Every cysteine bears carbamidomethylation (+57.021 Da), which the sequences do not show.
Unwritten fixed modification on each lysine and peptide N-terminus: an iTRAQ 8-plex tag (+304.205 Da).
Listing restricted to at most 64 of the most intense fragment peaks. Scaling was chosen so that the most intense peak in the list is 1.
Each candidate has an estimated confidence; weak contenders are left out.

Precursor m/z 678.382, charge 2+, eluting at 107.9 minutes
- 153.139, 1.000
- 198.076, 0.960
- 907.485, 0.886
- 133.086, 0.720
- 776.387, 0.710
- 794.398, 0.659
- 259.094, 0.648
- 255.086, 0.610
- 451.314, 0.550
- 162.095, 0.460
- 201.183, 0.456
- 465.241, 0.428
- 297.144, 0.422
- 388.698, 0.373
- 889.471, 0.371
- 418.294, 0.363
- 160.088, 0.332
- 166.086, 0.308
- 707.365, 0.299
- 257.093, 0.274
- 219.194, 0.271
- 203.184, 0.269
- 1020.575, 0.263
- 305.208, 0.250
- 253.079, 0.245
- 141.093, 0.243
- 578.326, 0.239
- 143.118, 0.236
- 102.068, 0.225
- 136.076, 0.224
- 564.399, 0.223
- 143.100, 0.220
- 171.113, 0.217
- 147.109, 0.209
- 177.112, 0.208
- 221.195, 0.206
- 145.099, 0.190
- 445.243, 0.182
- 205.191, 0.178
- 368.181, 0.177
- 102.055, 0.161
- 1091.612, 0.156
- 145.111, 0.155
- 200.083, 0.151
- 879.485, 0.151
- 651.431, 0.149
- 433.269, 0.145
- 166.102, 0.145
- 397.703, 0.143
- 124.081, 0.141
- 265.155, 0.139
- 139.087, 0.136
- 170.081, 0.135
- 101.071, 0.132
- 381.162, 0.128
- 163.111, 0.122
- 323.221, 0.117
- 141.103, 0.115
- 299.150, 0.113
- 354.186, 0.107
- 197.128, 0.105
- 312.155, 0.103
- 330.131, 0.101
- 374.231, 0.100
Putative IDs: {"CIESLIAVF": "99%"}
Monoisotopic mass: 1354.7473 Da; Cleavages seen: 8 of 8; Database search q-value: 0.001; From protein: Protein S100-A11 (S100A11, P31949); Protein positions: 13-21; Peptide ends: one end was not made by the enzyme
Annotated peaks: 102.055 [immonium E] | 166.086 [y1] | 265.155 [y2] | 465.241 [b1] | 578.326 [b2] | 707.365 [b3] | 776.387 [b4-18] | 794.398 [b4] | 879.485 [a5] | 889.471 [b5-18] | 907.485 [b5] | 1020.575 [b6] | 1091.612 [b7]

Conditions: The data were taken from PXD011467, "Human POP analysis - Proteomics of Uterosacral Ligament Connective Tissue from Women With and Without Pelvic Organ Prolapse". The sample was obtained from Homo sapiens. Sample details: material: uterosacral ligament connective tissue. Protein digestion was performed with trypsin. Acquisition was done on Q Exactive.